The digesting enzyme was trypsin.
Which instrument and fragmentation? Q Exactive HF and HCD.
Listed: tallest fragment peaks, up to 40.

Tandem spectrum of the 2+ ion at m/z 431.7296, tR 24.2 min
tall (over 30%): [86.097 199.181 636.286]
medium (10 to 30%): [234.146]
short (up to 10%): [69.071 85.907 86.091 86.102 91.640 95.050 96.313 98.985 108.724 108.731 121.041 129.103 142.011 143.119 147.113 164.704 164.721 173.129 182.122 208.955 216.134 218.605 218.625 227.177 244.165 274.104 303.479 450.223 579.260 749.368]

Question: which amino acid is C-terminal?
Lysine (K)

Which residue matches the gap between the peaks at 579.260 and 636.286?
Gap of 57.026 observed, consistent with residue mass 57.021 for glycine (G).

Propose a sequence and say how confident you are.
IIGESESK [99%]

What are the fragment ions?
{"147.113": "y1", "234.146": "y2", "450.223": "y4", "579.260": "y5", "636.286": "y6", "749.368": "y7", "227.177": "b2", "129.103": "y1-18", "216.134": "y2-18", "199.181": "a2", "274.104": "int. GES", "86.097": "imm L/I"}